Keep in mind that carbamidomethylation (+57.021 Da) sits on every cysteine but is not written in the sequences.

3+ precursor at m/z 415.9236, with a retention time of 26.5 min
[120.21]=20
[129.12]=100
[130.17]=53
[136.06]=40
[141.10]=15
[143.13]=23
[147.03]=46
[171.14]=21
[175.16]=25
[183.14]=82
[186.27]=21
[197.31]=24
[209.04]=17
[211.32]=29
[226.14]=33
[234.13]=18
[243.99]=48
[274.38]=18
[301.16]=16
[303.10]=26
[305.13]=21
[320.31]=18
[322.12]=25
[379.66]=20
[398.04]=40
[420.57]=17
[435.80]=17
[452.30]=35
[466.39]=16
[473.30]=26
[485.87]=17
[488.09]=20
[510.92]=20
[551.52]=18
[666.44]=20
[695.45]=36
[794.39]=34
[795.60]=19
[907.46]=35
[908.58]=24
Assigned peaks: 129.12 is y1-H2O; 147.03 is y1; 209.04 is b2-NH3; 226.14 is b2; 234.13 is y2; 305.13 is y3; 322.12 is b3-NH3; 398.04 is b7^2 or y7^2; 452.30 is b4 or y4; 510.92 is y9^2; 666.44 is b6; 695.45 is y6; 794.39 is y7; 907.46 is y8; 908.58 is y8 13C
Ranked matches:
  KPILVDKFASK (confidence 99%)
PTMs: none | Chemical formula: C59H100N14O15 | Mass error: -0.2 ppm | Bonds covered: 8 of 10 | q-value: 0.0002

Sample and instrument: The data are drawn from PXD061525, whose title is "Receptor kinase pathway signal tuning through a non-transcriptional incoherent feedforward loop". Species: Arabidopsis thaliana. Experimental condition: treatment: mock; material: seedlings; time: 2 h treatment; extract: anti-GFP immunoprecipitate, MAKR5 gel band 60-100 kDa. Enzyme used for proteolysis: trypsin. Spectra were acquired on Orbitrap Fusion. The fragment scans are low resolution (about ±0.5 m/z).